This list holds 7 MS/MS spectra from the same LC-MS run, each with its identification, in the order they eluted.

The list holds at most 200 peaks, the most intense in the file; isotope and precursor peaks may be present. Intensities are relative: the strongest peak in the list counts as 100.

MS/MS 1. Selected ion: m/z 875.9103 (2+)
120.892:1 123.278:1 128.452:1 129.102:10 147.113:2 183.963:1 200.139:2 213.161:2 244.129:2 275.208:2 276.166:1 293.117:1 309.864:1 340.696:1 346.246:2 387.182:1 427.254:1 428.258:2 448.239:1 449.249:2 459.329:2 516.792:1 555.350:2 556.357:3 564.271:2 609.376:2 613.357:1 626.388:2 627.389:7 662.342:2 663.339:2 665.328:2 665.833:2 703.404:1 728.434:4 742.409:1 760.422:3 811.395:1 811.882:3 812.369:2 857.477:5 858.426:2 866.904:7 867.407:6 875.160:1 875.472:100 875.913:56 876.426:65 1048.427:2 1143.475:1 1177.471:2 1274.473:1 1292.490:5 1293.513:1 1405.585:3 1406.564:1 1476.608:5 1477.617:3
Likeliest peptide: EYEPEREDEDLAKK [99%]
Mods: none; Calculated monoisotopic mass: 1749.8057 Da; Precursor mass error: +0.2 ppm; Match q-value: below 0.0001; Species: Cellulophaga lytica; Measured neutral mass: 1749.806 Da; Stretches of unproven order: P4-D8
Assigned peaks:
129.10 → y1-H2O
147.11 → y1
275.21 → y2
293.12 → b2
346.25 → y3
459.33 → y4
556.36 → y5-H2O
665.33 → y11++
665.83 → y11++ 13C
703.40 → y6
811.40 → y13++
866.90 → p-H2O++
867.41 → p-H2O++ 13C
875.91 → p++
1048.43 → b8
1177.47 → b9
1274.47 → b10-H2O
1292.49 → b10
1405.59 → b11
1476.61 → b12
1477.62 → b12 13C

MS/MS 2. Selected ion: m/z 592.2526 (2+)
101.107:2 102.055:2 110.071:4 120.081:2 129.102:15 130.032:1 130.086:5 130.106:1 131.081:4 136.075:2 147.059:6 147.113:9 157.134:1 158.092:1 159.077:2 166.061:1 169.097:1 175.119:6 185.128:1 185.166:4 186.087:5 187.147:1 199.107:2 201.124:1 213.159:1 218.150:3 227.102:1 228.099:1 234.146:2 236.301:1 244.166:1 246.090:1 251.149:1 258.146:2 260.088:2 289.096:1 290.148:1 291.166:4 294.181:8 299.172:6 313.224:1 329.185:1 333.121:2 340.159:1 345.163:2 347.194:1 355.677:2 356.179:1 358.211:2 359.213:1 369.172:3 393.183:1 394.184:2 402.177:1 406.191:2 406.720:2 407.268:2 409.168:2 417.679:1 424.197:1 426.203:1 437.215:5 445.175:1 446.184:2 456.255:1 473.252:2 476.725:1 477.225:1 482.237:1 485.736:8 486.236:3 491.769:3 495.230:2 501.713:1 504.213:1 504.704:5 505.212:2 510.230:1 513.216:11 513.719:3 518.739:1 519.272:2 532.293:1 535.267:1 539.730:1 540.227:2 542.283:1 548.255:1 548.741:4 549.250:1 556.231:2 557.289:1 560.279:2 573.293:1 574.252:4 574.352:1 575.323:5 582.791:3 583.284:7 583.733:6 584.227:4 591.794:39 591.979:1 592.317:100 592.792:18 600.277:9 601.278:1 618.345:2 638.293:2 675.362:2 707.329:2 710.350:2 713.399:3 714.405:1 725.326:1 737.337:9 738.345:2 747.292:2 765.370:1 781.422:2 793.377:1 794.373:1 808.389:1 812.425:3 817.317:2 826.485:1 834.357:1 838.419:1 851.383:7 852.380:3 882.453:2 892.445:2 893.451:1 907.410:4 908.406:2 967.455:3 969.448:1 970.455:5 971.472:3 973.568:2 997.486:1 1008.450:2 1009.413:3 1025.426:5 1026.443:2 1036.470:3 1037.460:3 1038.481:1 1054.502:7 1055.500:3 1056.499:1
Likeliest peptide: SAC[+71.0371]NHYFDR [90%]
Species: Cellulophaga lytica; Measured neutral mass: 1182.491 Da
Assigned peaks:
110.07 → imm. H
120.08 → imm. F
131.08 → a2
136.08 → imm. Y
158.09 → y1-NH3
159.08 → b2
175.12 → y1
290.15 → y2
333.12 → b3
369.17 → y5++
417.68 → y6-NH3++
437.22 → y3
504.21 → y7-H2O++
504.70 → y7-NH3++
513.22 → y7++
513.72 → y7++ 13C
539.73 → y8-H2O++
540.23 → y8-NH3++
548.74 → y8++
556.23 → a5
583.73 → p-NH3++
584.23 → b5
600.28 → y4
601.28 → y4 13C
737.34 → y5
738.35 → y5 13C
747.29 → b6
834.36 → y6-NH3
851.38 → y6
852.38 → y6 13C
1025.43 → y7

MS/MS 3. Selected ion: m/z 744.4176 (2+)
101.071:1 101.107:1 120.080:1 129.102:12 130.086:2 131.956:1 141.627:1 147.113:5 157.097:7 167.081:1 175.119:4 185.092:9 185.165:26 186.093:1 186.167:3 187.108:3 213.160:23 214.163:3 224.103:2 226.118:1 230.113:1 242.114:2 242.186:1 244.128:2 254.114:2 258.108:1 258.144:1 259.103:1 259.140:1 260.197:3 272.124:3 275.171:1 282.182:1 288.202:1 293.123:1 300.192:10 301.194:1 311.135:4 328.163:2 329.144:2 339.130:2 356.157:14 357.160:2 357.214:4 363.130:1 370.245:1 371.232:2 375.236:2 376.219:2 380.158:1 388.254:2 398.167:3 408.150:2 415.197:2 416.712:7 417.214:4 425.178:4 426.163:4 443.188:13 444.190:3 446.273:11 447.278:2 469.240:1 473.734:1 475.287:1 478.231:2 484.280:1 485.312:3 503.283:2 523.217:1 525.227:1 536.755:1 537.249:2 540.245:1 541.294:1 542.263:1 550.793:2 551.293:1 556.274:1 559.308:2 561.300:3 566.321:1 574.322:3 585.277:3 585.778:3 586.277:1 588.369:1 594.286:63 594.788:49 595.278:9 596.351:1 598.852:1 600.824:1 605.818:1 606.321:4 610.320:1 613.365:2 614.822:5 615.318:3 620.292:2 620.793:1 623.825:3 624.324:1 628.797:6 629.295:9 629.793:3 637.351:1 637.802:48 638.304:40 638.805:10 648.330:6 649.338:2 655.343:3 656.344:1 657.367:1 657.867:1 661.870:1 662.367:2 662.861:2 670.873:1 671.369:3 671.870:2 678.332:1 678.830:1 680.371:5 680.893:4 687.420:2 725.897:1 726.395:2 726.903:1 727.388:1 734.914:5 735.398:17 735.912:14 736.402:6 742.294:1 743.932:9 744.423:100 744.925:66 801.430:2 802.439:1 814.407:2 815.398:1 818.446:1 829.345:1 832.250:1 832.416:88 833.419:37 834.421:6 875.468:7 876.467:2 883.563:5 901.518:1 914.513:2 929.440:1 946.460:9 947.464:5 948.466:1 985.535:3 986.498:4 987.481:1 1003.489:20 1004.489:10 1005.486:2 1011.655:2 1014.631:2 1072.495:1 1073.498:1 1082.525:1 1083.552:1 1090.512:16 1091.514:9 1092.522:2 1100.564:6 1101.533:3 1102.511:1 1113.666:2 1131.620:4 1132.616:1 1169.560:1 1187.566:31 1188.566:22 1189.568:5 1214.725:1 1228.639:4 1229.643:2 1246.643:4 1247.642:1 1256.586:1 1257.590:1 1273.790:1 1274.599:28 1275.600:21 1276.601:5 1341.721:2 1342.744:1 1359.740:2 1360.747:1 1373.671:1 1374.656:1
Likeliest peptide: KLDKQGMLADQIK [99%]
Mods: none; Calculated monoisotopic mass: 1486.8177 Da; Precursor mass error: +1.9 ppm; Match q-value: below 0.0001; Species: Cellulophaga lytica; Measured neutral mass: 1486.821 Da; Stretches of unproven order: none
Assigned peaks:
101.07 → imm. Q
101.11 → a1
129.10 → y1-H2O
130.09 → y1-NH3
147.11 → y1
242.19 → b2
260.20 → y2
357.21 → b3
370.25 → y3-H2O
371.23 → y3-NH3
388.25 → y3
484.28 → b9-H2O++
485.31 → b4
503.28 → y4
550.79 → b10++
551.29 → b10++ 13C
566.32 → y10++
574.32 → y5
596.35 → b5-NH3
605.82 → b11-H2O++
613.37 → b5
614.82 → b11++
615.32 → b11++ 13C
623.83 → y11++
624.32 → y11++ 13C
662.37 → b12-H2O++
671.37 → b12++
671.87 → b12++ 13C
680.37 → y12++
735.40 → p-H2O++
735.91 → p-NH3++
801.43 → b7
802.44 → b7 13C
818.45 → y7
875.47 → y8
876.47 → y8 13C
914.51 → b8
985.54 → b9
986.50 → y9-NH3
1083.55 → b10-NH3
1100.56 → b10
1131.62 → y10
1132.62 → y10 13C
1228.64 → b11
1229.64 → b11 13C
1246.64 → y11
1247.64 → y11 13C
1341.72 → b12
1359.74 → y12
1360.75 → y12 13C
Likely also present: IVSPSGNPSSDASIR (2+, m/z 743.88): y1 175.12, b2 213.16, y2 288.20, b3 300.19, y3 375.24, y4 446.27, b6 541.29, y5 561.30, y6 648.33, b7 655.34, y8 832.42, y9 946.46, y11 1090.51, y12 1187.57, y13 1274.60, y14 1373.67

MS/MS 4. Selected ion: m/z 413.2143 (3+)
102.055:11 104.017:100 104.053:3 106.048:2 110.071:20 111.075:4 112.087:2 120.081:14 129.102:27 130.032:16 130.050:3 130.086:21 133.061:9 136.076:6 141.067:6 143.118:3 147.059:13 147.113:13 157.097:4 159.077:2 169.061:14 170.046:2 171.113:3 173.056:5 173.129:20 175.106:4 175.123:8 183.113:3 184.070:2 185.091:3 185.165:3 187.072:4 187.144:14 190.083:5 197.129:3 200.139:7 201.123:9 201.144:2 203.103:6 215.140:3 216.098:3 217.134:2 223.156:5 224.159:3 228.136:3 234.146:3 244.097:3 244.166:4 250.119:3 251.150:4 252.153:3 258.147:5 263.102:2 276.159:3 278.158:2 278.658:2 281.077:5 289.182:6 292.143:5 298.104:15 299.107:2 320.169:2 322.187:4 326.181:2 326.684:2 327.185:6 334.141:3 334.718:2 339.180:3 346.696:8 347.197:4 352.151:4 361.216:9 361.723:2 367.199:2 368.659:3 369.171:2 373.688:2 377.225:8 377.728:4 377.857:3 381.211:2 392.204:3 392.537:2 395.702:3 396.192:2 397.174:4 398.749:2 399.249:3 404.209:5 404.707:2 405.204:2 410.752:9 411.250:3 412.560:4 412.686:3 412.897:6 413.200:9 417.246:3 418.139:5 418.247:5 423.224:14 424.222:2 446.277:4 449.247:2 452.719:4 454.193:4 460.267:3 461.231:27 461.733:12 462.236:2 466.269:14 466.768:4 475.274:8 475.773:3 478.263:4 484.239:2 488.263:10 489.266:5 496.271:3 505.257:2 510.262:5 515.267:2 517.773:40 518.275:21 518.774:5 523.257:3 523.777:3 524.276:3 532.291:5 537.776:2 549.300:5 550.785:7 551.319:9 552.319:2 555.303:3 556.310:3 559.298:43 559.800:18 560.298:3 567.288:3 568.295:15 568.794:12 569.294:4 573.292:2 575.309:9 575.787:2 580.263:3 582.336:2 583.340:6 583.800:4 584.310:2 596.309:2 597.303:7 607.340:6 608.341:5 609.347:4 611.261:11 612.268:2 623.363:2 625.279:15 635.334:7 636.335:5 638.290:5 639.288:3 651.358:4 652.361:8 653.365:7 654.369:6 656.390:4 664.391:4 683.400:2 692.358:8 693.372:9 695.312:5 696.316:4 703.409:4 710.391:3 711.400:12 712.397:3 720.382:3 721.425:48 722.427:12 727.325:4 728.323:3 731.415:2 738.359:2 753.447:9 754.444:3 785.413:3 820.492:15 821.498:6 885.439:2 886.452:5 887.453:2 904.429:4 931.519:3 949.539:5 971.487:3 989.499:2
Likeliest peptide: C[+71.0371]NEVGLKFEK [90%]
Species: Cellulophaga lytica; Measured neutral mass: 1236.621 Da
Assigned peaks:
102.06 → imm. E
120.08 → imm. F
129.10 → y1-H2O
130.09 → y1-NH3
147.06 → a1
147.11 → y1
258.15 → y2-H2O
361.22 → y6++
410.75 → y7++
411.25 → y7++ 13C
418.14 → b3
423.22 → y3
446.28 → int GLKF
466.27 → y8-H2O++
466.77 → y8-H2O++ 13C
475.27 → y8++
475.77 → y8++ 13C
523.78 → y9-NH3++
524.28 → y9-NH3++ 13C
532.29 → y9++
551.32 → y4
552.32 → y4 13C
703.41 → y6-H2O
721.43 → y6
722.43 → y6 13C
820.49 → y7
821.50 → y7 13C
931.52 → y8-H2O
949.54 → y8

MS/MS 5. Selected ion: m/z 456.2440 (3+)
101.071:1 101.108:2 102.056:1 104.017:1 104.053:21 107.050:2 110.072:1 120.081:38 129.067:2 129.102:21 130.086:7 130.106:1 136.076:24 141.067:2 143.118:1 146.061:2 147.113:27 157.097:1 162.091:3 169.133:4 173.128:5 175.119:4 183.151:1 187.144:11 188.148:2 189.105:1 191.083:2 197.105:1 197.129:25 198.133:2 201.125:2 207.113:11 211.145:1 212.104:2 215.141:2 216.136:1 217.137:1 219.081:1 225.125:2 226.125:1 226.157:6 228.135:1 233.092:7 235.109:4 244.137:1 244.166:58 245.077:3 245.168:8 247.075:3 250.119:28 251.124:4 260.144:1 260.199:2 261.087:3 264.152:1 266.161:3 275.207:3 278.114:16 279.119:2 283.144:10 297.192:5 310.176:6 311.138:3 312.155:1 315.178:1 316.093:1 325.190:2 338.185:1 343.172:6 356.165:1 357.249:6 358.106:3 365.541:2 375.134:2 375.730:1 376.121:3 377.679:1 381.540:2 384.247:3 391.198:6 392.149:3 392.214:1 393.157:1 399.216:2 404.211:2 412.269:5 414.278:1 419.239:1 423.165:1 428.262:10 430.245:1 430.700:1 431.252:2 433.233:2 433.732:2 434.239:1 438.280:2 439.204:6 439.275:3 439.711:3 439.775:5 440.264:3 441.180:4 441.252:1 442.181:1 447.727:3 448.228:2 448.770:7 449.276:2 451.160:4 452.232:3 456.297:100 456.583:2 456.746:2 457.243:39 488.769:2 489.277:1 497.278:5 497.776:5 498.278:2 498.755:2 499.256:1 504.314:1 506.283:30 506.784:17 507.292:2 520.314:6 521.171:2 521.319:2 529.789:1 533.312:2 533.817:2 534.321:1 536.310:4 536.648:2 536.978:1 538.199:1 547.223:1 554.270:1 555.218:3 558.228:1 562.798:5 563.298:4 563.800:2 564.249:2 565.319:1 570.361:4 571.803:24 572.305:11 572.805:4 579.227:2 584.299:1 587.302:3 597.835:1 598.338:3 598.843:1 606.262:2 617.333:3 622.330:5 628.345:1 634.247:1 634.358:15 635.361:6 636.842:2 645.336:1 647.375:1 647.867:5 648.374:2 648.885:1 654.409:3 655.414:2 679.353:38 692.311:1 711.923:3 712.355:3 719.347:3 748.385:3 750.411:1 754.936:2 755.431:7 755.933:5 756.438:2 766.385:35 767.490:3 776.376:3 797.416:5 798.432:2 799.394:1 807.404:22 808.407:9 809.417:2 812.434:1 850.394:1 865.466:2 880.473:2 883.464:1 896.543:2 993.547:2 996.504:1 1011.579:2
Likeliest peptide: [Gln->pyro-Glu]-QLMDELNKHKK [99%]
Mods: cyclisation to pyroglutamate on the N-terminus; Calculated monoisotopic mass: 1365.7075 Da; Precursor mass error: +2.0 ppm; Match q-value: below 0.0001; Species: Cellulophaga lytica; Measured neutral mass: 1365.710 Da; Stretches of unproven order: N7-K8
Assigned peaks:
101.07 → imm. Q
101.11 → imm. K
102.06 → imm. E
104.05 → imm. M
110.07 → imm. H
129.10 → y1-H2O
130.09 → y1-NH3
130.11 → y1-H2O 13C
147.11 → y1
197.13 → a2
198.13 → a2 13C
207.11 → b2-H2O
225.13 → b2
275.21 → y2
356.17 → b3
358.11 → int MDE-H2O
375.73 → y6-NH3++
376.12 → int MDE
381.54 → y9+++
384.25 → y6++
412.27 → y3
440.26 → y7-NH3++
448.77 → y7++
449.28 → y7++ 13C
497.28 → y8-H2O++
497.78 → y8-NH3++
498.28 → y8-NH3++ 13C
506.28 → y8++
506.78 → y8++ 13C
562.80 → y9-H2O++
563.30 → y9-H2O++ 13C
563.80 → y9-H2O++ 13C2
571.80 → y9++
572.31 → y9++ 13C
572.81 → y9++ 13C2
628.35 → y10++
654.41 → y5
655.41 → y5 13C
767.49 → y6
896.54 → y7
993.55 → y8-H2O
Likely also present: NYNYIPK (2+, m/z 456.23): y2 244.17, b2 278.11, y3 357.25, y4 520.31, b4 555.22, y5 634.36, y6 797.42

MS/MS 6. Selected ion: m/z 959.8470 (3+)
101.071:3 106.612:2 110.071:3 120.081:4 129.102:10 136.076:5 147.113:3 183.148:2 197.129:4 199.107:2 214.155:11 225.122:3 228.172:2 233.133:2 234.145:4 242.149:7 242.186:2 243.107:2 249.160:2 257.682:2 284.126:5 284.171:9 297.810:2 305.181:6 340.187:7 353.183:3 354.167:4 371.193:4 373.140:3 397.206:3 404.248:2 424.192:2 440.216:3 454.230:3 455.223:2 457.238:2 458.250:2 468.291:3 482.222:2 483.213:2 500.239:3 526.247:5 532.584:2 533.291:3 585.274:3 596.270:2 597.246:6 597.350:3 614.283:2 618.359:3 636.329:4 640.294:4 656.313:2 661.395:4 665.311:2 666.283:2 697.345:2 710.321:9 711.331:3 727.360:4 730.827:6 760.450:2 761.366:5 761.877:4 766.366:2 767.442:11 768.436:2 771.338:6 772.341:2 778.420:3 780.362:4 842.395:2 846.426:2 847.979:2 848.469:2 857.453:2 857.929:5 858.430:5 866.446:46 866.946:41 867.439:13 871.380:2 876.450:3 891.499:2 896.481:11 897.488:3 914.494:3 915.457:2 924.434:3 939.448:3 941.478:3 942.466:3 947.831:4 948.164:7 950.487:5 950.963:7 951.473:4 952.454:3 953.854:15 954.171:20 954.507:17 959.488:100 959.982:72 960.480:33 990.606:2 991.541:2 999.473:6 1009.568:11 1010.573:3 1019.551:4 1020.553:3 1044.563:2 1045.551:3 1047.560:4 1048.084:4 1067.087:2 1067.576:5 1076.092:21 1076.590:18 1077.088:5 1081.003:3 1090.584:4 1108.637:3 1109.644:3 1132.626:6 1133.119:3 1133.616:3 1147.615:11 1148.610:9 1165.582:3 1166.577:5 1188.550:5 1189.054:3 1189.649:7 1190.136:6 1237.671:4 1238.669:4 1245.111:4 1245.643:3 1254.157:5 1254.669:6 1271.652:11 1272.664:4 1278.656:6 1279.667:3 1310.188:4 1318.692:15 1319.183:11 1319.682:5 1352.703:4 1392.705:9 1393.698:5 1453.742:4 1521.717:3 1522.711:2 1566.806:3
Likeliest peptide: QLEENIGSVNVKLTDEVLEGIEAIHK [99%]
Mods: none; Calculated monoisotopic mass: 2876.5131 Da; Precursor mass error: +2.1 ppm; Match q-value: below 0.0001; Species: Cellulophaga lytica; Measured neutral mass: 2876.519 Da; Stretches of unproven order: Q1-L2, S8-V11, K12-L13, G20-E22, A23-I24
Assigned peaks:
101.07 → a1
110.07 → imm. H
129.10 → y1-H2O
147.11 → y1
214.16 → a2
225.12 → b2-NH3
228.17 → int VK
242.15 → b2
242.19 → int KL
284.17 → y2
353.18 → b3-H2O
354.17 → b3-NH3
371.19 → b3
468.29 → y4
482.22 → b4-H2O
483.21 → b4-NH3
500.24 → b4
596.27 → b5-H2O
597.25 → b5-NH3
614.28 → b5
727.36 → b6
766.37 → b7-H2O
767.44 → y7
847.98 → y15++
876.45 → b16-H2O++
896.48 → y8
897.49 → y8 13C
954.17 → p-NH3+++
954.51 → p-NH3+++ 13C
1009.57 → y9
1010.57 → y9 13C
1047.56 → y19++
1067.09 → y20-H2O++
1067.58 → y20-NH3++
1076.09 → y20++
1076.59 → y20++ 13C
1077.09 → y20++ 13C2
1108.64 → y10
1109.64 → y10 13C
1132.63 → y21++
1133.12 → y21++ 13C
1133.62 → y21++ 13C2
1165.58 → b11-H2O
1166.58 → b11-NH3
1189.65 → y22++
1237.67 → y11
1238.67 → y11 13C
1245.64 → y23-NH3++
1254.16 → y23++
1254.67 → y23++ 13C
1310.19 → y24-NH3++
1318.69 → y24++
1319.18 → y24++ 13C
1319.68 → y24++ 13C2
1352.70 → y12
1453.74 → y13

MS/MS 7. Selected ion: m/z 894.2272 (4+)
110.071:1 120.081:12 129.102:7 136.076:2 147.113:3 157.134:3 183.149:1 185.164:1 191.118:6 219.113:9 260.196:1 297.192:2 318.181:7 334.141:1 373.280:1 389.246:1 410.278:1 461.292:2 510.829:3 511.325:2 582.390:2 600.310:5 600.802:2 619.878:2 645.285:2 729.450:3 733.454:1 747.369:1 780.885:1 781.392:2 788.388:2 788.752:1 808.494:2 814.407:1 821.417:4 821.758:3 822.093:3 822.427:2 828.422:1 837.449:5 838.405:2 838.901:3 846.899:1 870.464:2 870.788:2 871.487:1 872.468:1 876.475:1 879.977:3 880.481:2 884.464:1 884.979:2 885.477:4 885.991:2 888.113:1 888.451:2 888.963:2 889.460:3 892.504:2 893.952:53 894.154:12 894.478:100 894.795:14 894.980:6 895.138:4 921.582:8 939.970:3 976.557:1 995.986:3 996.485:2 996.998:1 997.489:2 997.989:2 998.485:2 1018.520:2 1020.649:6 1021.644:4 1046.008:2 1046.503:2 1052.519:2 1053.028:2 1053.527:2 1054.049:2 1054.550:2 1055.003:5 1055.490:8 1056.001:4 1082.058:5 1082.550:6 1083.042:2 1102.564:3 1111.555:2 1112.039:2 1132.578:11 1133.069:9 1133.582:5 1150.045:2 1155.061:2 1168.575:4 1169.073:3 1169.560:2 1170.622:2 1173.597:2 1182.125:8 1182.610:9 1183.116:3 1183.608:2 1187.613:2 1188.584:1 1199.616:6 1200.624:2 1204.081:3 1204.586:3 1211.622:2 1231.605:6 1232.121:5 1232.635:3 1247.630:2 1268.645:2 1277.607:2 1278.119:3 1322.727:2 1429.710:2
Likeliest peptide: AIGLKVPELVFANLDDSFSKTEPDEEIQDLLK [90%]
Mods: none; Calculated monoisotopic mass: 3572.8502 Da; Precursor mass error: +8.3 ppm; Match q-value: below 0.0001; Species: Cellulophaga lytica; Measured neutral mass: 3572.880 Da; Stretches of unproven order: A1-V6, P7-E8, S17-K20, T21-E22, D24-E26, I27-D29
Assigned peaks:
120.08 → imm. F
129.10 → y1-H2O
147.11 → y1
157.13 → a2
260.20 → y2
318.18 → int VFA
373.28 → y3
461.29 → b9++
510.83 → b10++
582.39 → b6
600.31 → y10++
619.88 → b12++
729.45 → y6
733.45 → b14++
808.49 → b8
814.41 → y14-NH3++
921.58 → b9
939.97 → y16++
1020.65 → b10
1021.64 → b10 13C
1046.01 → y18-H2O++
1046.50 → y18-H2O++ 13C
1055.00 → y18++
1102.56 → y9
1111.56 → y19++
1168.58 → y20++
1169.07 → y20++ 13C
1182.61 → y10-NH3
1183.61 → y10-NH3 13C
1199.62 → y10
1200.62 → y10 13C
1204.08 → y21++
1204.59 → y21++ 13C
1277.61 → y22++
1278.12 → y22++ 13C
1429.71 → y12

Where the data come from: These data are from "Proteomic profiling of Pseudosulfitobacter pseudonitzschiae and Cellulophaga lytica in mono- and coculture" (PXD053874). Species listed for the study: Cellulophaga lytica and Pseudosulfitobacter pseudonitzschiae. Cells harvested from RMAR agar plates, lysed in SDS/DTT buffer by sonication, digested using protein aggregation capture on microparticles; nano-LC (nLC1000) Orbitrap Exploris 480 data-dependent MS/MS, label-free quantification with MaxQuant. Conditions of this sample: material: cells from agar colonies; medium: RMAR agar (1.2% agar). The protease here was trypsin. Fragment spectra were generated by HCD and measured on Orbitrap Exploris 480.